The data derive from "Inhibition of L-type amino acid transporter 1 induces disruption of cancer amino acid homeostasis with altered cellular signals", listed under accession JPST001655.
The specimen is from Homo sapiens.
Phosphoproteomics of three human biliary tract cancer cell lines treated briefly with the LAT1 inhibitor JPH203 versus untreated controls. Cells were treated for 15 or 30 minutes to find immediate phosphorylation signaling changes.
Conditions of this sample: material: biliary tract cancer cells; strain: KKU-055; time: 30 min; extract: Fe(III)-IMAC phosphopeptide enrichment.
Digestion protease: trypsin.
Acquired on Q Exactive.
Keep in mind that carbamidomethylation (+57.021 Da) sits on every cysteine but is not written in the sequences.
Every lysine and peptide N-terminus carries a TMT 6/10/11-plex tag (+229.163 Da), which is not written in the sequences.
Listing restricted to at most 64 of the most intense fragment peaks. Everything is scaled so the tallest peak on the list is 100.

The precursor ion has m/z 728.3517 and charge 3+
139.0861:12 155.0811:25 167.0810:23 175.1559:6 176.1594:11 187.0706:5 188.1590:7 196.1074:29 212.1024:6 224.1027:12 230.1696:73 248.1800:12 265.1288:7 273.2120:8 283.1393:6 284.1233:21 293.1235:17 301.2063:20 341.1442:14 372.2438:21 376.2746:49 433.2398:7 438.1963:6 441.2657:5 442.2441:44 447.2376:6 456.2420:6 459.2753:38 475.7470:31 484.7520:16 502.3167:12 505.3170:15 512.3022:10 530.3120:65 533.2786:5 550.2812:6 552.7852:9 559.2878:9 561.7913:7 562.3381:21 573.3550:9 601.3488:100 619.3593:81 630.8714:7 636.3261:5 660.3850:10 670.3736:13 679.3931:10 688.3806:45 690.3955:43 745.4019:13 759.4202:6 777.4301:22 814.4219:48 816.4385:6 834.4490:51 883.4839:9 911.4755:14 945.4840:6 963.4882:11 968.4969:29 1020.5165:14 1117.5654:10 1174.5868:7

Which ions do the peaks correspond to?
mz,ion
155.0811,int. PG
187.0706,int. GE
212.1024,int. GPG
230.1696,tag ion
273.2120,a_1
284.1233,int. PGE
301.2063,b_1
341.1442,int. GPGE
372.2438,b_2
376.2746,y_1
438.1963,int. PGPGE
441.2657,b_3-H2O
459.2753,b_3
502.3167,a_4
505.3170,y_2
512.3022,b_4-H2O
530.3120,b_4
550.2812,y_10-H2O 2+
559.2878,y_10 2+
562.3381,y_3
573.3550,a_5
601.3488,b_5
619.3593,y_4
636.3261,y_12 2+
660.3850,a_6
670.3736,b_6-H2O
688.3806,b_6
690.3955,y_5
745.4019,b_7
759.4202,y_6-H2O
777.4301,y_6
814.4219,b_8-H3PO4
816.4385,y_7-H2O
834.4490,y_7
911.4755,b_9-H3PO4
945.4840,y_8-H2O
963.4882,y_8
968.4969,b_10-H3PO4
1020.5165,y_9
1117.5654,y_10
1174.5868,y_11

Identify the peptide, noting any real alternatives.
AASAASGS[Phospho]PGPGEGSAGGEK [0.99]

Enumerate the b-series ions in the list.
b1, b2, b3, b4, b5, b6 and b7.

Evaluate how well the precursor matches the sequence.
A theoretical m/z of 728.3509 puts the error at +1.1 ppm.